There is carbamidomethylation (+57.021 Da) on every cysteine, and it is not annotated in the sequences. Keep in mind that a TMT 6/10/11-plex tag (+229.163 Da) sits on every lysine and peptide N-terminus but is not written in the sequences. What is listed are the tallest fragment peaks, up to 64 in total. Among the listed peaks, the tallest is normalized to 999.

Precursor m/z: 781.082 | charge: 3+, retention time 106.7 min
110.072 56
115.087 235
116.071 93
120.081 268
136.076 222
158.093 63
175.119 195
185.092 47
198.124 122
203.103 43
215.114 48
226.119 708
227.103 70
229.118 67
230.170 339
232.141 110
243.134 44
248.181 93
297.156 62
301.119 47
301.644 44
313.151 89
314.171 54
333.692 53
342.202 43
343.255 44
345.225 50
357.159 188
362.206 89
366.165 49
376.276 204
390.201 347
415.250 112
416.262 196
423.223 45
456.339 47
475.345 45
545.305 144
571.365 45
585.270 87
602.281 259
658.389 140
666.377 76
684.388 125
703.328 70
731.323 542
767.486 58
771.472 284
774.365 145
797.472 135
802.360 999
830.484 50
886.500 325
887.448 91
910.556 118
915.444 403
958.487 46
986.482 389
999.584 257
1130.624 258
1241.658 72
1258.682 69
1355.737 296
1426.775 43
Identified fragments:
y1: 175.119
y2: 232.141
y3: 345.225
y4: 416.262
y5: 545.305
y6: 658.389
y7: 771.472
y8: 886.500
y9: 999.584
y10: 1130.624
y11: 1258.682
y12: 1355.737
y13: 1426.775
b1: 390.201
b3: 602.281
b4: 731.323
b5: 802.360
b6: 915.444
b7: 986.482
y1-17: 158.093
y2-17: 215.114
y11-17: 1241.658
a1: 362.206
a4: 703.328
a5: 774.365
a6: 887.448
a7: 958.487
int PQ-28: 198.124
int PQ: 226.119
int ID: 229.118
int IE: 243.134
int APQ: 297.156
int EAI: 314.171
int IDL: 342.202
int PQM: 357.159
int PQMID: 585.270
tag ion: 230.170
Proposed peptide: CPDEAIAPQMIDLIEAIGR (prob. 90%)
Formula: C98[13C]4H170N25[15N]O32S2
Calculated mass: 2340.2020 Da
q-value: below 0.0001

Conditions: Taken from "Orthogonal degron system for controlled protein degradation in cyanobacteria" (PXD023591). organism=Synechococcus elongatus PCC 7942 = FACHB-805. Sample conditions: strain: PCC 7942; method: TMT labelling, nanoLC-MS/MS Q Exactive HF-X, HCD DDA; mixed conditions: uninduced, 2 h induced, 4 h induced degron system (3 replicates each). Protease: trypsin.